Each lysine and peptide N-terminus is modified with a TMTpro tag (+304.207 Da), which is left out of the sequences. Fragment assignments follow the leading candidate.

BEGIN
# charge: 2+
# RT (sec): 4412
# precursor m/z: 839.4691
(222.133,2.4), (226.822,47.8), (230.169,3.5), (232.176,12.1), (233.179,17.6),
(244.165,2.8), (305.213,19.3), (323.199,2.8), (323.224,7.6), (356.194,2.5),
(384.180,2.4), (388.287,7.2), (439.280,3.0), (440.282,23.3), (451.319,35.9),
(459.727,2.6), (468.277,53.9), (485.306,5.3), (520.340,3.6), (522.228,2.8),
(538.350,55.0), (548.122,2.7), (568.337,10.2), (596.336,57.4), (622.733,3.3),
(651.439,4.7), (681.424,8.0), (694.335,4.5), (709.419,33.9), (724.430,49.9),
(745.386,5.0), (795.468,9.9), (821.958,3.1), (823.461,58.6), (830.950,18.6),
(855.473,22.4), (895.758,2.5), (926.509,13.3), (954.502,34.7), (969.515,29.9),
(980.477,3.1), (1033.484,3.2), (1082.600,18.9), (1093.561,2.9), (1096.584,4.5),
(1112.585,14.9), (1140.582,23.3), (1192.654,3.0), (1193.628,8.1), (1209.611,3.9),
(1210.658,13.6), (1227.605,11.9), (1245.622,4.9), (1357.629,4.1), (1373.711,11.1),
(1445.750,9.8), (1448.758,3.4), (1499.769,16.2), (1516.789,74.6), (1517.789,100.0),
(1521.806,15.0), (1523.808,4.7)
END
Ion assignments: intact tag = 305.213 | internal QLN = 356.194 | a1 = 440.282 | y1 = 451.319 | b1 = 468.277 | y2-H2O = 520.340 | y2 = 538.350 | a2 = 568.337 | b2 = 596.336 | a3 = 681.424 | b3 = 709.419 | y3 = 724.430 | a4 = 795.468 | b4 = 823.461 | parent-NH3 2+ = 830.950 | y4 = 855.473 | a5 = 926.509 | b5 = 954.502 | y5 = 969.515 | y6 = 1082.600 | a6 = 1112.585 | b6 = 1140.582 | y7-H2O = 1192.654 | y7-NH3 = 1193.628 | b7-H2O = 1209.611 | y7 = 1210.658 | b7 = 1227.605
Suggested sequence: YQLNMWSK
ID confidence: firm, 99%
Close rivals: n/a
Monoisotopic mass: 1676.9205 Da; Intensity explained: 61%; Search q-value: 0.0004; Measured neutral mass: 1676.924 Da; Order taken from the database: none

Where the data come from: The protein sample was treated with trypsin for digestion. Data were collected on Orbitrap Fusion Lumos.